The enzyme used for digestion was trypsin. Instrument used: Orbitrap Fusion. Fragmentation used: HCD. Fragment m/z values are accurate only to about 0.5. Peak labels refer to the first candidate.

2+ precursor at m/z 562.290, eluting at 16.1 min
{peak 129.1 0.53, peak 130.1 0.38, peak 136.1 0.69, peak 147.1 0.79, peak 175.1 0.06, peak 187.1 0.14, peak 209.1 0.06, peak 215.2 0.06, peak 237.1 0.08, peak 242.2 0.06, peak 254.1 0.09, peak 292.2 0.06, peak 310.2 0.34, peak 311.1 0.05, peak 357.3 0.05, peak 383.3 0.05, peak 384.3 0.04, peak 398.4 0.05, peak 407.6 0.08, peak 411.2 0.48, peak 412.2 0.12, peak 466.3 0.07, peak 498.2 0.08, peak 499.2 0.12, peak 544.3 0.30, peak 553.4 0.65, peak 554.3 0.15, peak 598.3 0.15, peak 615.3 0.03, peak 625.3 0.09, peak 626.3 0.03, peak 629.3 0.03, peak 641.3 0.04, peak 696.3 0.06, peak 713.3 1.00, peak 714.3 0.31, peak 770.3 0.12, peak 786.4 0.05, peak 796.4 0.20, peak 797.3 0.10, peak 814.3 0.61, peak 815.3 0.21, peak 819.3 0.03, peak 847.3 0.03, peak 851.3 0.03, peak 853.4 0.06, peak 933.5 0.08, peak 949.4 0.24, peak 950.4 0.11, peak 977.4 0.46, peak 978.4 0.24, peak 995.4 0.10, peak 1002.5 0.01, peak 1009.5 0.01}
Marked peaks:
147.1  y1
310.2  y2
411.2  y3
625.3  y5
853.4  y7
1009.5  y8
499.2  b4
598.3  b5
713.3  b6
814.3  b7
407.6  b7^2
977.4  b8
129.1  y1-H2O
292.2  y2-H2O
254.1  b2-NH3
383.3  b3-NH3
696.3  b6-NH3
796.4  b7-H2O
786.4  a7
949.4  a8
553.4  precursor-H2O^2
136.1  imm Y
412.2  y3 isotope
626.3  y5 isotope
714.3  b6 isotope
815.3  b7 isotope
978.4  b8 isotope
Best hit: NREVVDTYK
Confidence in the match: 0.99
Mods: none; Chemical formula: C48H78N14O17; Monoisotopic mass: 1122.5669 Da; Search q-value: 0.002; Specificity: one end was not made by the enzyme